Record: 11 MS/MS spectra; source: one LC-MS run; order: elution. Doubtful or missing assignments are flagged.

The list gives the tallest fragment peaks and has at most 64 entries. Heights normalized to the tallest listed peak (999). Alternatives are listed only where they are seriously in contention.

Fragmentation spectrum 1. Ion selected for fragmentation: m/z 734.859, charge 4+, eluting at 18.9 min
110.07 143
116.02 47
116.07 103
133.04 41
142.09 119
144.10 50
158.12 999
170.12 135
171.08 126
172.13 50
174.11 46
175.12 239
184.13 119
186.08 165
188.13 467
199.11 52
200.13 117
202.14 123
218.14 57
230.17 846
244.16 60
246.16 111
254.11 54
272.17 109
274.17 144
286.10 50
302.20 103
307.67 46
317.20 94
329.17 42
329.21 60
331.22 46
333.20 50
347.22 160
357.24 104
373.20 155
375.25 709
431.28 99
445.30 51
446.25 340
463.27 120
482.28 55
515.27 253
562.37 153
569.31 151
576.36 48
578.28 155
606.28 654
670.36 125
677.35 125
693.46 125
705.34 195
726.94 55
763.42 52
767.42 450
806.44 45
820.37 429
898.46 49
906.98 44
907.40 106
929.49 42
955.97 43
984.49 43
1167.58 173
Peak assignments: 230.17: intact tag, 606.28: b3, 767.42: y7, 820.37: b5, 446.25: b2, 175.12: y1, 705.34: b4, 1167.58: y11, 578.28: a3, 569.31: y5, 110.07: imm H, 677.35: a4, 670.36: y6, 246.16: y2, 907.40: b6, 317.20: b1, 482.28: y4, 898.46: y15-NH3 2+, 806.44: y13 2+, 906.98: y15 2+, 955.97: y16-NH3 2+, 133.04: imm C(cam)
Putative peptide: [TMT6plex]-SEC[Carbamidomethyl]VDSTDNSSK[TMT6plex]PSSEPTSHVAR as its M+1 isotope, fairly high, 95%
Share of listed intensity explained: 45% | Protein match: Microtubule-associated serine/threonine-protein kinase 4 (Mast4, Q811L6)

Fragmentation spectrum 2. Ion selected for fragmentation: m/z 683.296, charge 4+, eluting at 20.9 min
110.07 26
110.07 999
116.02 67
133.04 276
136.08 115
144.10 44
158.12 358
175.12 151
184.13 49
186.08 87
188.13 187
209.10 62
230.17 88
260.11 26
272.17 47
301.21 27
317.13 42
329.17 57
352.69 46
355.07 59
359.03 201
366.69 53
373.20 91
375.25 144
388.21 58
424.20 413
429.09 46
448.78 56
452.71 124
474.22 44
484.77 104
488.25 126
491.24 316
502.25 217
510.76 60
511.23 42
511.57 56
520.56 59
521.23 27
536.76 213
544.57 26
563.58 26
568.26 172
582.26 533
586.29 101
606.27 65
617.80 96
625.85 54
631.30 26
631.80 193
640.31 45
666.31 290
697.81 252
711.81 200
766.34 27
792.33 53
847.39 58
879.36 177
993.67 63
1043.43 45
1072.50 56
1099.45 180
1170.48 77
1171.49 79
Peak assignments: 110.07: imm H, 582.26: b8 2+, 424.20: b5 2+, 491.24: y4, 133.04: imm C(cam), 502.25: b7 2+, 711.81: b10 2+, 631.80: b9 2+, 1099.45: y10, 879.36: y8, 175.12: y1, 452.71: b6 2+, 136.08: imm Y, 586.29: b3-NH3, 230.17: intact tag, 1171.49: y11 isotope, 1170.48: y11, 606.27: y5, 209.10: internal HA, 520.56: b11 3+, 847.39: b5, 792.33: y7, 366.69: b4 2+, 474.22: y4-NH3, 317.13: internal GVC[Carbamidomethyl], 260.11: internal VC[Carbamidomethyl]
Putative peptide: [TMT6plex]-GRC[Carbamidomethyl]EDGVC[Carbamidomethyl]VC[Carbamidomethyl]HAGYSGEDC[Carbamidomethyl]GVR as its M+1 isotope, high, 99%
Share of listed intensity explained: 58%

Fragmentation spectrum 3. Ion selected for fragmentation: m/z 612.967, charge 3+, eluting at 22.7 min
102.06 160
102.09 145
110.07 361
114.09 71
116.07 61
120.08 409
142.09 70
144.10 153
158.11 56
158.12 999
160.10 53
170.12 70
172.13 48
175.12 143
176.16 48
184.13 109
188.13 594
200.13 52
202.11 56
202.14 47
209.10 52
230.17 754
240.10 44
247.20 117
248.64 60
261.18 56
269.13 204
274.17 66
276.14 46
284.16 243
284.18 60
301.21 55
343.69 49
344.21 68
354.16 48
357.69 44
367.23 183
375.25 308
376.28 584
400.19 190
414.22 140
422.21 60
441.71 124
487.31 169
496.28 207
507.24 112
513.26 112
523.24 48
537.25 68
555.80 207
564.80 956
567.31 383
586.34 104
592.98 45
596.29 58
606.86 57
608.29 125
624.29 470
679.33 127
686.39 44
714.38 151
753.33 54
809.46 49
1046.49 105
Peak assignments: 230.17: intact tag, 120.08: imm F, 567.31: b3, 110.07: imm H, 284.16: b3 2+, 496.28: b2, 269.13: y4 2+, 400.19: y3, 367.23: b1, 102.06: imm E, 714.38: b4, 175.12: y1, 679.33: y6, 608.29: y5, 537.25: y4, 248.64: b2 2+, 422.21: b5 2+, 523.24: b7 2+, 686.39: a4, 357.69: b4 2+
Putative peptide: [TMT6plex]-HEAFESDLAAHQD[Dehydrated]R, fairly high, 85% or another sequence or form, very low, 15%
Share of listed intensity explained: 36%

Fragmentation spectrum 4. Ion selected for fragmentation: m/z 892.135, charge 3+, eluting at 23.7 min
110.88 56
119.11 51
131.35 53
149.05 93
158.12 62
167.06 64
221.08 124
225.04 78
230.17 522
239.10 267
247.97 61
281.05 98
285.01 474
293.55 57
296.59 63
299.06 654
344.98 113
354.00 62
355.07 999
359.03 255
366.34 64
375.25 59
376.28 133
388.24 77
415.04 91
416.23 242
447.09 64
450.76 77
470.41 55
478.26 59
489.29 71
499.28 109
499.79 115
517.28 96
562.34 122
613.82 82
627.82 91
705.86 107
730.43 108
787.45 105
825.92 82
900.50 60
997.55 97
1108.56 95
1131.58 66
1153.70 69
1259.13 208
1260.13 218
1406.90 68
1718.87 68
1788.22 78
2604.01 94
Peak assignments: 230.17: intact tag, 416.23: b2, 376.28: y1, 562.34: y3, 499.79: y8 2+ isotope, 499.28: y8 2+, 730.43: y5, 705.86: b13 2+, 787.45: y6, 997.55: y8, 517.28: b3, 1108.56: b10-NH3, 627.82: b11 2+, 388.24: a2, 450.76: y7 2+, 489.29: a3, 900.50: y7, 478.26: b8 2+
Putative peptide: [TMT6plex]-GETGPAGRP[Oxidation]GEVGPP[Oxidation]GPP[Oxidation]GPAGEK[TMT6plex], very low, 35% or another sequence or form, medium, 65%

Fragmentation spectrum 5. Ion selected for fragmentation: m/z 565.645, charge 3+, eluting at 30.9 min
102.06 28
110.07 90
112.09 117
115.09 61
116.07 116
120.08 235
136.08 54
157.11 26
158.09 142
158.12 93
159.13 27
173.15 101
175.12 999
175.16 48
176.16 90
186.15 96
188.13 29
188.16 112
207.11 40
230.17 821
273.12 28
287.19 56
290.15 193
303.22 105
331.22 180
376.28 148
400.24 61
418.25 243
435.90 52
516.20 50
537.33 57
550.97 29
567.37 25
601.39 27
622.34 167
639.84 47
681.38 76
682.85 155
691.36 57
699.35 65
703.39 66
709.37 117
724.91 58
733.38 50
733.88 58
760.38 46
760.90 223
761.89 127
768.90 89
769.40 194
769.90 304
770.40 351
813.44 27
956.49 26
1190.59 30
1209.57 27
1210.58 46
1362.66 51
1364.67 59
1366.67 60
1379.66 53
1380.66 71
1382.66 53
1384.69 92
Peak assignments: 175.12: y1, 230.17: intact tag, 418.25: b2, 120.08: imm F, 760.90: b10 2+, 290.15: y2, 331.22: b1, 622.34: b4, 682.85: y10 2+, 158.09: y1-NH3, 112.09: imm R-NH3, 709.37: b5, 303.22: a1, 681.38: a5, 703.39: b9 2+, 699.35: internal K[TMT6plex]D[Dehydrated]ED, 400.24: b2-H2O, 537.33: a3, 691.36: b5-H2O, 516.20: y4, 273.12: y2-NH3, 102.06: imm E, 157.11: y1-H2O
Putative peptide: [TMT6plex]-TSFGSLK[TMT6plex]D[Dehydrated]EDR, medium, 75% or [TMT6plex]-TSFGSLK[TMT6plex]DE[Dehydrated]DR, very low, 10%
These differ only in where the modification sits.
Protein match: NADH dehydrogenase [ubiquinone] flavoprotein 1, mitochondrial (Ndufv1, Q91YT0)

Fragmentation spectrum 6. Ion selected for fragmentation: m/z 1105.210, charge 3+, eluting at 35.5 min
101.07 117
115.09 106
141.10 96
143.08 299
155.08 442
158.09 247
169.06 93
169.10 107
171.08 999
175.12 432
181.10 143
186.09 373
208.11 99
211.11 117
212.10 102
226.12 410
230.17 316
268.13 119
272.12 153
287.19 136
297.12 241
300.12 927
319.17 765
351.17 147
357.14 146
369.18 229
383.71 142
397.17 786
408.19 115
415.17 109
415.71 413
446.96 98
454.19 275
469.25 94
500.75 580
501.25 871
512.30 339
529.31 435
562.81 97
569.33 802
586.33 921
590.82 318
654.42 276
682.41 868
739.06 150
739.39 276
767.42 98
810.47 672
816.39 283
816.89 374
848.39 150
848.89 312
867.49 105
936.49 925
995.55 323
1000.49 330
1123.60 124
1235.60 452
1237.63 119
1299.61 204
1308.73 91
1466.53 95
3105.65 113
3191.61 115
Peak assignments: 300.12: internal P[Oxidation]GE, 936.49: y10-CH4SO, 586.33: y6, 682.41: b5, 569.33: b4, 397.17: internal PP[Oxidation]GE, 319.17: y3, 810.47: b6, 500.75: y10 2+, 1235.60: y13-CH4SO, 529.31: y5, 175.12: y1, 415.71: y8 2+, 226.12: internal GPA, 816.89: y17-CH4SO 2+ isotope, 512.30: b3, 1000.49: y10, 995.55: b8, 230.17: intact tag, 816.39: y17-CH4SO 2+, 654.42: a5, 158.09: y1-NH3, 848.39: y17 2+, 357.14: internal GEP[Oxidation]G, 383.71: y8-CH4SO 2+, 287.19: b1, 1123.60: b9, 268.13: internal GPP[Oxidation], 101.07: imm Q, 415.17: internal P[Oxidation]GPM[Oxidation], 867.49: b7
Putative peptide: [TMT6plex]-GPQGLQGQQGGVGPAGPP[Oxidation]GEP[Oxidation]GEP[Oxidation]GPM[Oxidation]GPIGSR, low, 55% or [TMT6plex]-GPQGLQGQQGGVGPAGPP[Oxidation]GEP[Oxidation]GEP[Oxidation]GP[Oxidation]MGPIGSR, very low, 10% or another sequence or form, very low, 35%
These differ only in where the modification sits.

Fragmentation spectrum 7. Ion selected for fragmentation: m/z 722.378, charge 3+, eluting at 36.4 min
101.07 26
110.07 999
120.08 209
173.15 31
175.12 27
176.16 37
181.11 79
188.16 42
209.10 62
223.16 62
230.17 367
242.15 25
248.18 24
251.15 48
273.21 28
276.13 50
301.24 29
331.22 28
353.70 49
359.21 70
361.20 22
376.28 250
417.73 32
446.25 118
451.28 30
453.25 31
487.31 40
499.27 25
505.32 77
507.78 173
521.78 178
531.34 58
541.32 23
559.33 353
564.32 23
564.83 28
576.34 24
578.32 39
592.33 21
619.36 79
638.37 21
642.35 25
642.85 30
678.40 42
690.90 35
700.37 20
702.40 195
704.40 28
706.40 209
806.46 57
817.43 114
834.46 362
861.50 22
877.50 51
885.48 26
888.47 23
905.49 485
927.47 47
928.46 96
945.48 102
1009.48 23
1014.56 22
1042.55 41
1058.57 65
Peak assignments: 110.07: imm H, 905.49: b6, 230.17: intact tag, 834.46: b5, 559.33: b3, 376.28: y1, 706.40: b4, 120.08: imm F, 702.40: y4-CH4SO, 521.78: b7 2+, 446.25: b2, 817.43: b5-NH3, 945.48: y6-CH4SO, 181.11: internal AH-CO, 619.36: y3, 505.32: y2, 359.21: b1, 1058.57: y7-CH4SO, 223.16: internal HI-CO, 209.10: internal AH, 531.34: a3, 806.46: a5, 877.50: a6, 276.13: internal FQ, 251.15: internal HI, 678.40: a4, 1042.55: b7, 487.31: y2-H2O, 578.32: b8 2+, 642.85: b9 2+ isotope, 331.22: a1, 101.07: imm Q, 242.15: internal IQ, 642.35: b9 2+, 888.47: b6-NH3, 541.32: b3-H2O, 1009.48: y6, 1014.56: a7
Putative peptide: [TMT6plex]-ESLFQAHIQDM[Oxidation]NEK[TMT6plex] as its M+1 isotope, high, 99%
Share of listed intensity explained: 84% | Protein match: Golgin subfamily A member 4 (Golga4, Q91VW5)

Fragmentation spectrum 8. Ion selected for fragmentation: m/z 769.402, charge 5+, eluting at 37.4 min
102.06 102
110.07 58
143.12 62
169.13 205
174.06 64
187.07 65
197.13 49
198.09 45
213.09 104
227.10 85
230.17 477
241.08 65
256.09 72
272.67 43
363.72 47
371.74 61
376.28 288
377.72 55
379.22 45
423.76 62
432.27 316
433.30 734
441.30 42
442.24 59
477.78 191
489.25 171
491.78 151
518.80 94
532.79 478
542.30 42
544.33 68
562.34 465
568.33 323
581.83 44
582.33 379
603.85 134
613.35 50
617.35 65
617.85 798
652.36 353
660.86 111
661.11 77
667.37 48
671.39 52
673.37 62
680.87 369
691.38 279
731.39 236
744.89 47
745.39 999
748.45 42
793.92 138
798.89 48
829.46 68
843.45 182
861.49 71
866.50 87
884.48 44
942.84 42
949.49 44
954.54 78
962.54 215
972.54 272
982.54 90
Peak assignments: 230.17: intact tag, 376.28: y1, 477.78: y7 2+, 102.06: imm E, 954.54: y7, 110.07: imm H, 542.30: y8 2+
Putative peptide: [TMT6plex]-DGIPGPP[Oxidation]GLQGPSGAAGPSGEEGDK[TMT6plex]GEVGMPGHK[TMT6plex], very low, 15% or [TMT6plex]-MSC[Carbamidomethyl]K[TMT6plex]AFGYTFTTYPIEWMK[TMT6plex]QNHGK[TMT6plex] as its M+1 isotope, very low, 15% or [TMT6plex]-DGIP[Oxidation]GPPGLQGPSGAAGPSGEEGDK[TMT6plex]GEVGMPGHK[TMT6plex], very low, 10% or another sequence or form, low, 60%

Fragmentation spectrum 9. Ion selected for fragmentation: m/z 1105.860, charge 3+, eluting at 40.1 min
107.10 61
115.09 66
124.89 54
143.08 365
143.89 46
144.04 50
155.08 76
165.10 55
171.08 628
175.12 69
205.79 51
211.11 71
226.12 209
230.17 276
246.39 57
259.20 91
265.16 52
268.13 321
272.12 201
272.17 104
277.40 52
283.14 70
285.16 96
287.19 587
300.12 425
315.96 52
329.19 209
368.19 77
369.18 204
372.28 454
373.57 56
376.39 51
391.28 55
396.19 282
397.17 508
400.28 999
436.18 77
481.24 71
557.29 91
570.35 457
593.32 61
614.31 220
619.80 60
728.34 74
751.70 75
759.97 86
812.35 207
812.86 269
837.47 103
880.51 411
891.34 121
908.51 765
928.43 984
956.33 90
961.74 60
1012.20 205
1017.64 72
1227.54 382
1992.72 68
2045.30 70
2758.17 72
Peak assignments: 400.28: b2, 928.43: y10, 908.51: b8, 171.08: internal P[Oxidation]G, 287.19: b1, 397.17: internal PP[Oxidation]GE, 570.35: b4, 372.28: a2, 300.12: internal P[Oxidation]GE, 880.51: a8, 1227.54: y13, 143.08: internal P[Oxidation]G-CO, 268.13: internal GP[Oxidation]P, 396.19: internal P[Oxidation]GPQ, 230.17: intact tag, 812.86: y17 2+ isotope, 614.31: y6, 329.19: y3, 226.12: internal PQ, 812.35: y17 2+, 272.17: y2, 837.47: b7, 557.29: y5, 259.20: a1, 155.08: internal PG, 211.11: internal P[Oxidation]P, 283.14: internal GPQ, 175.12: y1, 165.10: y3 2+
Putative peptide: [TMT6plex]-GLP[Oxidation]GP[Oxidation]PGAP[Oxidation]GPQGFQGPP[Oxidation]GEP[Oxidation]GEP[Oxidation]GGSGPMGPR, very low, 20% or [TMT6plex]-GLP[Oxidation]GPP[Oxidation]GAP[Oxidation]GPQGFQGP[Oxidation]PGEP[Oxidation]GEP[Oxidation]GGSGPMGPR, very low, 20% or another sequence or form, low, 60%
These differ only in where the modification sits.

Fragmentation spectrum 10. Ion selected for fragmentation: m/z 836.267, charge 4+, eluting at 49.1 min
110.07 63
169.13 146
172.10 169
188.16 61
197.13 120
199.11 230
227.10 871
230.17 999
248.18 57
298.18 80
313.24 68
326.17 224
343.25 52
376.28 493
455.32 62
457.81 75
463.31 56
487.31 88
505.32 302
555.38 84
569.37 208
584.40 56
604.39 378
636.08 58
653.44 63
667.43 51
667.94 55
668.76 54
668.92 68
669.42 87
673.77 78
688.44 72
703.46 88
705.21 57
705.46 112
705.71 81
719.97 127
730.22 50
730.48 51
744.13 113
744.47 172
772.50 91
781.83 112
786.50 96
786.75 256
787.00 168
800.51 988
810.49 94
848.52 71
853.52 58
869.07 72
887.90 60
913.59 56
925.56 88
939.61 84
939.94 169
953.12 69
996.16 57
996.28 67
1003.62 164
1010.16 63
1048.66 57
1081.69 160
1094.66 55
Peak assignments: 230.17: intact tag, 800.51: y5, 376.28: y1, 604.39: y3, 505.32: y2, 326.17: internal PEV, 1003.62: y14 2+, 1081.69: y8, 719.97: y9 2+, 810.49: b15 3+, 487.31: y2-H2O, 925.56: internal PVIEEK[TMT6plex], 703.46: y4, 669.42: y14 3+, 668.92: b7 2+, 913.59: y6
Putative peptide: [TMT6plex]-VPEVPK[Succinyl]K[TMT6plex]PVIEEK[TMT6plex]PAIPVVEK[TMT6plex], very low, 35% or another sequence or form, medium, 65%

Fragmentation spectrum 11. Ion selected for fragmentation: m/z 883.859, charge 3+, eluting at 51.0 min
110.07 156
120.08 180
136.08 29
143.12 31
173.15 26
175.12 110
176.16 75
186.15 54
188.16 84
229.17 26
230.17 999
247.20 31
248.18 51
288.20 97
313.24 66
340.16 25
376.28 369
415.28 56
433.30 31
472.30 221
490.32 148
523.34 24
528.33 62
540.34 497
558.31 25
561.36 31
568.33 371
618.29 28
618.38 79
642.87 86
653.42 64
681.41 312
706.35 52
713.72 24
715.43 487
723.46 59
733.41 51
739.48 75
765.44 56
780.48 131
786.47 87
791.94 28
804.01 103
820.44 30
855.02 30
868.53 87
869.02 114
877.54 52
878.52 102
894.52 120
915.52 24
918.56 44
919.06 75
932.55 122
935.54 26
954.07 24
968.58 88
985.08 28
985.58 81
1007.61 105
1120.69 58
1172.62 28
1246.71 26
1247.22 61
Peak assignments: 230.17: intact tag, 540.34: a3, 715.43: y4, 568.33: b3, 376.28: y1, 681.41: b4, 490.32: y2, 780.48: b5, 932.55: b12 2+, 894.52: b6, 869.02: b11 2+ isotope, 1007.61: b7, 804.01: b10 2+, 878.52: y11 2+, 868.53: b11 2+, 786.47: y5, 618.38: y3, 739.48: b9 2+, 653.42: a4, 1120.69: b8, 765.44: y9 2+, 985.08: y13 2+, 1172.62: y8, 935.54: y12 2+, 340.16: internal PQN
Putative peptide: [TMT6plex]-D[Dehydrated]QLIVNLLK[TMT6plex]EEQAPQNK[TMT6plex], fairly high, 85% or another sequence or form, very low, 15%
Share of listed intensity explained: 66% | Protein match: L-lactate dehydrogenase A chain (Ldha, P06151)

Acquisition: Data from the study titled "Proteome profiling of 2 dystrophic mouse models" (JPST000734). Sample from Mus musculus. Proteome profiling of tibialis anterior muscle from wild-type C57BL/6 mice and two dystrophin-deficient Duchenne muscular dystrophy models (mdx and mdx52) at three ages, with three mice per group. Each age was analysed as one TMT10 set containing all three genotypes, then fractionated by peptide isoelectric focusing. Recorded for this sample: strain: C57BL/6 background; material: tibialis anterior muscle; health: mixed: healthy and Duchenne muscular dystrophy models; time: 80 weeks of age; multiplexed genotypes: wild type, mdx, mdx52 (3 mice each); fraction: IEF fraction 60. Protein digestion was performed with trypsin. The measurements used Q Exactive as the mass spectrometer and HCD for fragmentation.